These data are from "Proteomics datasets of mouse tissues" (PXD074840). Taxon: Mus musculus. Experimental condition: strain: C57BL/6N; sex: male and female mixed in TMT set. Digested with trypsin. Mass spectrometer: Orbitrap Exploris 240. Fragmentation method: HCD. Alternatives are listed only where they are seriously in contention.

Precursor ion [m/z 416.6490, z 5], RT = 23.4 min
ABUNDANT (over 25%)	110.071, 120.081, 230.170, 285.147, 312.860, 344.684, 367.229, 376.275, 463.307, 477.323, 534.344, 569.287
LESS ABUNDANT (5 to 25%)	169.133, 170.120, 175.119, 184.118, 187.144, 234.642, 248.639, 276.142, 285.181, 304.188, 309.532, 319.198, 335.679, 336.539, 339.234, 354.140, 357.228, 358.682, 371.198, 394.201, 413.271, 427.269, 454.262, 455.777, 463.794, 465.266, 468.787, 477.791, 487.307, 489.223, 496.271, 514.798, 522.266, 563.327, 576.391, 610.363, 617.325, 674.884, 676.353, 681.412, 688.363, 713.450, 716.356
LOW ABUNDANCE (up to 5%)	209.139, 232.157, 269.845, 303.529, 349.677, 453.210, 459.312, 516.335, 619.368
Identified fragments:
y1 +K(tmt): 376.275
y2 +T: 477.323
y3 +V: 576.391
y4 +H: 713.450
y4^2+: 357.228
y6^2+ +SE: 465.266
y7^2+ +V: 514.798
y8^2+ +P: 563.327
b1 +(tmt)-H: 367.229
b1^2+: 184.118
b2 +E: 496.271
b2^2+: 248.639
b3^2+ +K(tmt): 427.269
b3^3+: 285.181
b4^2+ +T: 477.791
b7^2+ +PVS: 619.368
y2-H2O: 459.312
b4-H2O^2+: 468.787
b7-H2O^2+: 610.363
b8-H2O^2+: 674.884
a1: 339.234
int SEH: 354.140
int VSEH: 453.210
imm(H): 110.071
whole tag: 230.170
Suggested sequence: (tmt)-HEK(tmt)TPVSEHVTK(tmt), probability 0.99
Modified residues: a TMT 6/10/11-plex tag on the N-terminus, a TMT 6/10/11-plex tag on K3 and a TMT 6/10/11-plex tag on K12
Calculated monoisotopic mass: 2078.2093 Da
Mass error: -0.3 ppm
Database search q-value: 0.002
From protein: Albumin (Alb, P07724)
Position in protein: 488-499
Cleavage: one end was not made by the enzyme
Order not shown by the fragments: none